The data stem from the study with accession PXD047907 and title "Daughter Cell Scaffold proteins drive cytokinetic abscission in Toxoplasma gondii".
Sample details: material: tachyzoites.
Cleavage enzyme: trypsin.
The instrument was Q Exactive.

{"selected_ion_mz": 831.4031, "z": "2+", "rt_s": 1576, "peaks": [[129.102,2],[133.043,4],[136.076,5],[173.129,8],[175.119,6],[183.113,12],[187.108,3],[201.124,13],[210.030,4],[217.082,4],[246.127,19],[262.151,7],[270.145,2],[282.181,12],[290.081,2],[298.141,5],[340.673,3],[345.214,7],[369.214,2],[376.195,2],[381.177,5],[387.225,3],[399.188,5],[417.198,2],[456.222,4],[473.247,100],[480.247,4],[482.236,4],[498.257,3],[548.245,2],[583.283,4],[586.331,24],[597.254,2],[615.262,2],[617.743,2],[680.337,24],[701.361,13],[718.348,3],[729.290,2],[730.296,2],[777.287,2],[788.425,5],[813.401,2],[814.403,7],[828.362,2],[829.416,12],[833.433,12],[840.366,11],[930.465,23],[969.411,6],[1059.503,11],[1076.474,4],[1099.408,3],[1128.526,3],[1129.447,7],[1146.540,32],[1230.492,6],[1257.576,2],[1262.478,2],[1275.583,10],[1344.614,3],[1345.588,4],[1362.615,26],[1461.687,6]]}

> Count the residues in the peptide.
A total of 15 residues.

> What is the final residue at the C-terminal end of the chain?
Arginine [R].

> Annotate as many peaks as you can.
mz,ion
175.119,y1 +R
262.151,y2 +S
376.195,y3 +N
473.247,y4 +P
586.331,y5 +I
701.361,y6 +D
829.416,y7 +Q
930.465,y8 +T
1059.503,y9 +E
1146.540,y10 +S
1275.583,y11 +E
1362.615,y12 +S
1461.687,y13 +V
201.124,b2 +VT
387.225,b4 +VS
1076.474,b10
456.222,y4-NH3
1128.526,y10-H2O
1257.576,y11-H2O
1344.614,y12-H2O
1345.588,y12-NH3
183.113,b2-H2O
282.181,b3-H2O
369.214,b4-H2O
498.257,b5-H2O
173.129,a2
187.108,internal-VS
217.082,internal-SE
417.198,internal-TVSE

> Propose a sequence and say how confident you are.
VTVSESETQDIPNSR 0.99
Further peaks fit a co-eluting peptide: C(+57.02)IDDASHENGYTC(+57.02)EC(+57.02)PTGYSR/3 at m/z 831.33, with y4 482.236, y5 583.283, y6 680.337, y7 840.366, y8 969.411, b10 1099.408, y9 1129.447, y10 1230.492, b11 1262.478